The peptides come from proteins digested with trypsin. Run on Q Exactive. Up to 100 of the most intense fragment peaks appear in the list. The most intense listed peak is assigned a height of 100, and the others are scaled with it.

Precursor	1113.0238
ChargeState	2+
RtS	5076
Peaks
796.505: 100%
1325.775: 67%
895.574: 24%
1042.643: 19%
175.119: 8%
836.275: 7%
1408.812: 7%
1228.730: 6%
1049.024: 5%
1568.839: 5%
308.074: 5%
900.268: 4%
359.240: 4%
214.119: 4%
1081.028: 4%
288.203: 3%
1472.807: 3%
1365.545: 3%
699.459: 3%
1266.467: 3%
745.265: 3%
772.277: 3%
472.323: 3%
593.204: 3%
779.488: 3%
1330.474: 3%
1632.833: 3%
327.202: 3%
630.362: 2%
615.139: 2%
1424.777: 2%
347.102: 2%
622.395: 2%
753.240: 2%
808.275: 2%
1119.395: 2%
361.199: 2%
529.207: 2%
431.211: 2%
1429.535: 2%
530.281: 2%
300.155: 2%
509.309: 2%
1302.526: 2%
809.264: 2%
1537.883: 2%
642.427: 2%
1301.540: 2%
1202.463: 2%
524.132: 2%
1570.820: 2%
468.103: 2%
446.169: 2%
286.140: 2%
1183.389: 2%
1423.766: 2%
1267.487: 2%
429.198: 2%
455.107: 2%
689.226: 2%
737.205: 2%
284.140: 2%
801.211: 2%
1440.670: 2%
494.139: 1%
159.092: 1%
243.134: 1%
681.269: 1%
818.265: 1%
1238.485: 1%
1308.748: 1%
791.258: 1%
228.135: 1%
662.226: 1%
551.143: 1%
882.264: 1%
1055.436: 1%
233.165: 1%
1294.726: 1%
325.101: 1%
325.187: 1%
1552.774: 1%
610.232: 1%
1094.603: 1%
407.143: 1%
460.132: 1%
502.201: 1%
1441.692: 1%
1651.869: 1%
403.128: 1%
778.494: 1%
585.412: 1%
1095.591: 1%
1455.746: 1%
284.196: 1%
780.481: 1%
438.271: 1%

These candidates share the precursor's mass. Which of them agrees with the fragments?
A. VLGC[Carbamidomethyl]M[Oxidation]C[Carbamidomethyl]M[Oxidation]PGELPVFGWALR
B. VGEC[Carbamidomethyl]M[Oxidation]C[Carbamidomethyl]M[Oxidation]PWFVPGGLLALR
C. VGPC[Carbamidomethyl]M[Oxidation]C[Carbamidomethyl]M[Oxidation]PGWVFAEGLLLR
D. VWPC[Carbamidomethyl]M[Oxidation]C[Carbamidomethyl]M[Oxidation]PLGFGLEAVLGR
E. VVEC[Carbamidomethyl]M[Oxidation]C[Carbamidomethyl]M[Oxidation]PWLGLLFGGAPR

Best fit: B

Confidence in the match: confident, 99%
Fragment assignments: 175.12: y1, 288.20: y2, 359.24: y3, 472.32: y4, 585.41: y5, 642.43: y6, 699.46: y7, 796.51: y8, 895.57: y9, 1042.64: y10, 1228.73: y11, 1325.78: y12, 1472.81: y13, 1632.83: y14, 286.14: b3, 446.17: b4, 593.20: b5, 753.24: b6, 900.27: b7, 1183.39: b9, 1330.47: b10, 1429.54: b11, 779.49: y8-NH3, 1308.75: y12-NH3, 1408.81: y13-CH4SO, 1568.84: y14-CH4SO, 529.21: b5-CH4SO, 836.28: b7-CH4SO, 882.26: b7-H2O, 1266.47: b10-CH4SO, 1365.55: b11-CH4SO, 1081.03: precursor-CH4SO^2, 228.14: internal-GGL, 284.14: internal-PW, 284.20: internal-GLL, 308.07: internal-C[Carbamidomethyl]M[Oxidation], 325.19: internal-PGGL, 347.10: internal-GEC[Carbamidomethyl], 431.21: internal-PWF, 438.27: internal-PGGLL, 455.11: internal-M[Oxidation]C[Carbamidomethyl]M[Oxidation], 468.10: internal-C[Carbamidomethyl]M[Oxidation]C[Carbamidomethyl], 494.14: internal-GEC[Carbamidomethyl]M[Oxidation], 509.31: internal-PGGLLA, 615.14: internal-C[Carbamidomethyl]M[Oxidation]C[Carbamidomethyl]M[Oxidation], 159.09: imm W